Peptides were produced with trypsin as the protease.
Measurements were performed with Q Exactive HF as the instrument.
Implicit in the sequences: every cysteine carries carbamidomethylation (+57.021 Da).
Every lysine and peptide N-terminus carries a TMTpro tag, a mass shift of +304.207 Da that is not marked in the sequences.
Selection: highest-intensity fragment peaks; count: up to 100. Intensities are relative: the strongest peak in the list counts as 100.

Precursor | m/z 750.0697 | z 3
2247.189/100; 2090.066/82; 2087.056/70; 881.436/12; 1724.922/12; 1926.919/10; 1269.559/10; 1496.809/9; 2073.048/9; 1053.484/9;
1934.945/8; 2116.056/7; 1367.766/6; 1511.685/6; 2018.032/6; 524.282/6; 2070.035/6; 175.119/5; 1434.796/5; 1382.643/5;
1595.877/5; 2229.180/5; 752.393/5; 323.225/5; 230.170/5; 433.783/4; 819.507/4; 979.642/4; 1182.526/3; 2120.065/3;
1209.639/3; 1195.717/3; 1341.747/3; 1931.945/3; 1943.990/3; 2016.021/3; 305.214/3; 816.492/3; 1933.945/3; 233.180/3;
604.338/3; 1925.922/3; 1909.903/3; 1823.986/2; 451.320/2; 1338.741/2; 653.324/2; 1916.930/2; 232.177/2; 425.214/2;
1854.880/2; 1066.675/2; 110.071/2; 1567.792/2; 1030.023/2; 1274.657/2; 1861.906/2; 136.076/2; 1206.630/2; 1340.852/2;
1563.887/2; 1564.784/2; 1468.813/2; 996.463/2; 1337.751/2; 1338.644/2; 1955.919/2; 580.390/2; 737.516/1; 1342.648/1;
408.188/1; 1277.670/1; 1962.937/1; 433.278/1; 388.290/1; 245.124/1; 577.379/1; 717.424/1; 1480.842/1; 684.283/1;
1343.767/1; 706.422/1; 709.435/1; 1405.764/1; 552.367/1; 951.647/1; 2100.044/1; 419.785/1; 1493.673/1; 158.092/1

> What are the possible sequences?
KEISEGDEVEVYSR
How sure: 99%
Runners-up: -

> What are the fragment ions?
immonium Y: 136.08
y1-NH3: 158.09
y1: 175.12
y2-NH3: 245.12
whole tag: 305.21
y3-NH3: 408.19
y3: 425.21
b2++: 433.78
y4: 524.28
y5: 653.32
b1: 737.52
y6: 752.39
y7: 881.44
a3: 951.65
b3: 979.64
y8: 996.46
y9: 1053.48
b4: 1066.68
y10: 1182.53
b5: 1195.72
y11: 1269.56
b7: 1367.77
y12: 1382.64
a8: 1468.81
y13-H2O: 1493.67
b8: 1496.81
y13: 1511.69
b9: 1595.88
b10: 1724.92
b11: 1823.99